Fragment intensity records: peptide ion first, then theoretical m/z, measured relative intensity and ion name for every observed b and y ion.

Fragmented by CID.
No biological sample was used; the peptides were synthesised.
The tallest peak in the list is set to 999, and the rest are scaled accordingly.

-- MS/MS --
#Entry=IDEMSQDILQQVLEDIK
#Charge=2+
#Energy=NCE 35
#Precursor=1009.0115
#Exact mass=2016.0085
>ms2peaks
{"mz": 358.161, "i": 26} b3;
{"mz": 375.224, "i": 154} y3;
{"mz": 489.201, "i": 174} b4;
{"mz": 504.266, "i": 187} y4;
{"mz": 543.314, "i": 85} y9^2;
{"mz": 576.233, "i": 281} b5;
{"mz": 617.350, "i": 397} y5;
{"mz": 657.369, "i": 154} y11^2;
{"mz": 704.292, "i": 229} b6;
{"mz": 716.419, "i": 425} y6;
{"mz": 721.398, "i": 275} y12^2;
{"mz": 819.319, "i": 595} b7;
{"mz": 830.435, "i": 131} y14^2;
{"mz": 844.477, "i": 679} y7;
{"mz": 894.956, "i": 335} y15^2;
{"mz": 932.403, "i": 677} b8;
{"mz": 952.469, "i": 440} y16^2;
{"mz": 972.536, "i": 962} y8;
{"mz": 1045.487, "i": 352} b9;
{"mz": 1085.620, "i": 999} y9;
{"mz": 1173.546, "i": 288} b10;
{"mz": 1198.704, "i": 323} y10;
{"mz": 1301.604, "i": 156} b11;
{"mz": 1313.731, "i": 606} y11;
{"mz": 1400.673, "i": 795} b12;
{"mz": 1441.790, "i": 232} y12;
{"mz": 1513.757, "i": 314} b13;
{"mz": 1528.822, "i": 334} y13;
{"mz": 1642.799, "i": 191} b14;
{"mz": 1757.826, "i": 104} b15;
{"mz": 1870.910, "i": 260} b16

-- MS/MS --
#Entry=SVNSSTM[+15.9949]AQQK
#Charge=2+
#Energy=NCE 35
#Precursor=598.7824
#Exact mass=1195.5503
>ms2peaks
{"mz": 187.108, "i": 163} b2;
{"mz": 275.171, "i": 118} y2;
{"mz": 301.151, "i": 207} b3;
{"mz": 388.183, "i": 97} b4;
{"mz": 403.230, "i": 306} y3;
{"mz": 474.267, "i": 607} y4;
{"mz": 475.215, "i": 233} b5;
{"mz": 505.732, "i": 999} y9^2;
{"mz": 555.266, "i": 147} y10^2;
{"mz": 621.302, "i": 418} y5;
{"mz": 722.350, "i": 226} y6;
{"mz": 794.335, "i": 135} b8;
{"mz": 809.382, "i": 508} y7;
{"mz": 896.414, "i": 385} y8;
{"mz": 922.393, "i": 582} b9;
{"mz": 1010.457, "i": 40} y9;
{"mz": 1050.452, "i": 166} b10

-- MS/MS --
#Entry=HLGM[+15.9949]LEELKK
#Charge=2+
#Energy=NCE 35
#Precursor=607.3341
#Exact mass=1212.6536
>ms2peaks
{"mz": 251.150, "i": 504} b2;
{"mz": 275.208, "i": 80} y2;
{"mz": 284.649, "i": 3} b5^2;
{"mz": 308.172, "i": 23} b3;
{"mz": 323.692, "i": 1} y5^2;
{"mz": 349.171, "i": 12} b6^2;
{"mz": 380.234, "i": 7} y6^2;
{"mz": 388.292, "i": 120} y3;
{"mz": 453.752, "i": 11} y7^2;
{"mz": 455.207, "i": 37} b4;
{"mz": 470.234, "i": 22} b8^2;
{"mz": 482.263, "i": 16} y8^2;
{"mz": 517.334, "i": 124} y4;
{"mz": 534.281, "i": 52} b9^2;
{"mz": 538.805, "i": 191} y9^2;
{"mz": 568.291, "i": 58} b5;
{"mz": 646.377, "i": 52} y5;
{"mz": 697.334, "i": 134} b6;
{"mz": 759.461, "i": 45} y6;
{"mz": 826.376, "i": 262} b7;
{"mz": 906.496, "i": 40} y7;
{"mz": 939.460, "i": 533} b8;
{"mz": 963.518, "i": 999} y8;
{"mz": 1067.555, "i": 326} b9;
{"mz": 1076.602, "i": 192} y9

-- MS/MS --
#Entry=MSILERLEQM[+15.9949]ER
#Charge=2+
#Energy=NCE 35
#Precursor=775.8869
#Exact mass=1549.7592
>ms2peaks
{"mz": 304.162, "i": 94} y2;
{"mz": 332.164, "i": 49} b3;
{"mz": 411.195, "i": 34} y6^2;
{"mz": 422.241, "i": 23} b7^2;
{"mz": 445.248, "i": 61} b4;
{"mz": 451.197, "i": 61} y3;
{"mz": 489.245, "i": 359} y7^2;
{"mz": 553.767, "i": 53} y8^2;
{"mz": 574.291, "i": 86} b5;
{"mz": 579.255, "i": 451} y4;
{"mz": 610.309, "i": 128} y9^2;
{"mz": 624.310, "i": 49} b10^2;
{"mz": 666.851, "i": 112} y10^2;
{"mz": 708.298, "i": 282} y5;
{"mz": 710.367, "i": 84} y11^2;
{"mz": 730.392, "i": 523} b6;
{"mz": 821.382, "i": 169} y6;
{"mz": 843.476, "i": 154} b7;
{"mz": 972.518, "i": 999} b8;
{"mz": 977.483, "i": 63} y7;
{"mz": 1100.577, "i": 302} b9;
{"mz": 1106.526, "i": 33} y8;
{"mz": 1219.610, "i": 15} y9;
{"mz": 1247.612, "i": 89} b10;
{"mz": 1332.694, "i": 15} y10;
{"mz": 1376.655, "i": 459} b11;
{"mz": 1419.726, "i": 4} y11

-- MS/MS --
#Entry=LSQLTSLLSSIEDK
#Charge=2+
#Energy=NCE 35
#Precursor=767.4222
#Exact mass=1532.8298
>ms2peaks
{"mz": 262.140, "i": 57} y2;
{"mz": 329.182, "i": 88} b3;
{"mz": 391.182, "i": 107} y3;
{"mz": 396.211, "i": 4} y7^2;
{"mz": 442.266, "i": 114} b4;
{"mz": 452.753, "i": 13} y8^2;
{"mz": 496.269, "i": 4} y9^2;
{"mz": 504.266, "i": 129} y4;
{"mz": 543.314, "i": 117} b5;
{"mz": 591.298, "i": 474} y5;
{"mz": 603.335, "i": 4} y11^2;
{"mz": 630.346, "i": 64} b6;
{"mz": 667.364, "i": 132} y12^2;
{"mz": 678.330, "i": 999} y6;
{"mz": 710.880, "i": 49} y13^2;
{"mz": 743.430, "i": 200} b7;
{"mz": 791.415, "i": 657} y7;
{"mz": 856.514, "i": 329} b8;
{"mz": 904.499, "i": 290} y8;
{"mz": 943.546, "i": 142} b9;
{"mz": 991.531, "i": 618} y9;
{"mz": 1030.578, "i": 31} b10;
{"mz": 1092.578, "i": 627} y10;
{"mz": 1143.662, "i": 22} b11;
{"mz": 1205.662, "i": 217} y11;
{"mz": 1272.705, "i": 53} b12;
{"mz": 1333.721, "i": 23} y12;
{"mz": 1387.731, "i": 36} b13;
{"mz": 1420.753, "i": 12} y13

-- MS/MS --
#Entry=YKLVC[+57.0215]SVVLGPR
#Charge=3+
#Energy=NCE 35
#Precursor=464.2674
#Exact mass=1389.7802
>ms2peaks
{"mz": 165.100, "i": 1} y3^2;
{"mz": 175.119, "i": 11} y1;
{"mz": 203.128, "i": 1} b3^2;
{"mz": 221.642, "i": 63} y4^2;
{"mz": 271.176, "i": 148} y5^2;
{"mz": 272.172, "i": 74} y2;
{"mz": 292.166, "i": 47} b2;
{"mz": 320.711, "i": 12} y6^2;
{"mz": 329.193, "i": 999} y3;
{"mz": 332.678, "i": 26} b5^2;
{"mz": 364.227, "i": 7} y7^2;
{"mz": 376.194, "i": 20} b6^2;
{"mz": 405.250, "i": 34} b3;
{"mz": 425.728, "i": 610} b7^2;
{"mz": 442.277, "i": 514} y4;
{"mz": 444.242, "i": 55} y8^2;
{"mz": 475.262, "i": 267} b8^2;
{"mz": 504.318, "i": 35} b4;
{"mz": 531.804, "i": 969} b9^2;
{"mz": 541.346, "i": 557} y5;
{"mz": 550.318, "i": 12} y10^2;
{"mz": 560.315, "i": 84} b10^2;
{"mz": 640.414, "i": 17} y6;
{"mz": 664.349, "i": 19} b5;
{"mz": 727.446, "i": 14} y7;
{"mz": 751.381, "i": 36} b6;
{"mz": 850.449, "i": 152} b7;
{"mz": 949.518, "i": 84} b8;
{"mz": 1119.623, "i": 1} b10

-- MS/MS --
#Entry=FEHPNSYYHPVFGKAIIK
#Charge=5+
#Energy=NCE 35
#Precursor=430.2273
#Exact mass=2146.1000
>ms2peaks
{"mz": 147.113, "i": 109} y1;
{"mz": 187.144, "i": 44} y3^2;
{"mz": 191.476, "i": 19} y5^3;
{"mz": 207.592, "i": 30} b3^2;
{"mz": 222.663, "i": 113} y4^2;
{"mz": 256.119, "i": 20} b4^2;
{"mz": 260.197, "i": 201} y2;
{"mz": 277.118, "i": 52} b2;
{"mz": 286.710, "i": 23} y5^2;
{"mz": 292.529, "i": 21} y8^3;
{"mz": 313.140, "i": 74} b5^2;
{"mz": 315.221, "i": 48} y6^2;
{"mz": 324.880, "i": 999} y9^3;
{"mz": 356.656, "i": 83} b6^2;
{"mz": 370.566, "i": 67} y10^3;
{"mz": 373.281, "i": 199} y3;
{"mz": 388.755, "i": 156} y7^2;
{"mz": 392.502, "i": 278} b9^3;
{"mz": 414.177, "i": 848} b3;
{"mz": 424.853, "i": 73} b10^3;
{"mz": 424.920, "i": 73} y11^3;
{"mz": 438.188, "i": 75} b7^2;
{"mz": 438.289, "i": 75} y8^2;
{"mz": 444.318, "i": 211} y4;
{"mz": 457.875, "i": 53} b11^3;
{"mz": 479.275, "i": 117} y12^3;
{"mz": 486.816, "i": 421} y9^2;
{"mz": 506.898, "i": 94} b12^3;
{"mz": 508.285, "i": 329} y13^3;
{"mz": 525.905, "i": 87} b13^3;
{"mz": 546.300, "i": 116} y14^3;
{"mz": 555.345, "i": 102} y10^2;
{"mz": 568.604, "i": 45} b14^3;
{"mz": 572.413, "i": 159} y5;
{"mz": 578.651, "i": 203} y15^3;
{"mz": 588.249, "i": 242} b9^2;
{"mz": 592.283, "i": 8} b15^3;
{"mz": 624.337, "i": 24} y16^3;
{"mz": 625.273, "i": 78} b5;
{"mz": 629.434, "i": 43} y6;
{"mz": 629.977, "i": 70} b16^3;
{"mz": 636.775, "i": 180} b10^2;
{"mz": 636.877, "i": 180} y11^2;
{"mz": 667.672, "i": 2} b17^3;
{"mz": 686.309, "i": 118} b11^2;
{"mz": 712.305, "i": 49} b6;
{"mz": 718.408, "i": 55} y12^2;
{"mz": 759.844, "i": 54} b12^2;
{"mz": 776.503, "i": 83} y7;
{"mz": 788.354, "i": 90} b13^2;
{"mz": 818.946, "i": 7} y14^2;
{"mz": 852.402, "i": 7} b14^2;
{"mz": 875.368, "i": 40} b7;
{"mz": 875.571, "i": 40} y8;
{"mz": 887.920, "i": 6} b15^2;
{"mz": 944.462, "i": 2} b16^2;
{"mz": 972.624, "i": 25} y9;
{"mz": 1038.432, "i": 52} b8;
{"mz": 1175.490, "i": 6} b9